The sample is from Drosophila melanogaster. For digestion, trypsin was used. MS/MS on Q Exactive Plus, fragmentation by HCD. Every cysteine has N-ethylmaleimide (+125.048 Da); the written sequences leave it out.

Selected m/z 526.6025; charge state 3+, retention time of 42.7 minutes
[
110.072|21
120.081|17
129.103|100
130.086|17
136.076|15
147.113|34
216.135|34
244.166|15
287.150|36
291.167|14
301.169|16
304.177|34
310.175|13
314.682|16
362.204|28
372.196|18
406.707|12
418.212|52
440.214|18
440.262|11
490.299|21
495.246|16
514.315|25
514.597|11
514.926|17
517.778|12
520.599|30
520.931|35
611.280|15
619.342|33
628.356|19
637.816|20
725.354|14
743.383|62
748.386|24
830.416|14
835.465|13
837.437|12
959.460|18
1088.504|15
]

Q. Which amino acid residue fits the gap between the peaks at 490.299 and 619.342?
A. The difference is 129.043, which corresponds to glutamate (E), residue mass 129.043.

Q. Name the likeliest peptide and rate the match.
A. FRPLNDSEEKAGSK (prob. 99%)

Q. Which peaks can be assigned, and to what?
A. [(129.103, "y1-H2O"), (743.383, "b6"), (418.212, "y8(2+)"), (287.150, "b2-NH3"), (520.931, "precursor-NH3(3+)"), (304.177, "b2"), (147.113, "y1"), (216.135, "y2-H2O"), (619.342, "y6"), (520.599, "precursor-H2O(3+)"), (362.204, "y4"), (514.315, "b4"), (748.386, "y7"), (490.299, "y5"), (637.816, "y12(2+)"), (628.356, "b5"), (372.196, "b6(2+)"), (959.460, "b8"), (440.214, "int(PLND)"), (120.081, "immonium F"), (130.086, "y1-NH3"), (301.169, "y6-H2O(2+)"), (314.682, "b5(2+)"), (1088.504, "b9"), (830.416, "b7"), (291.167, "y3"), (310.175, "y6(2+)"), (406.707, "b7-H2O(2+)")]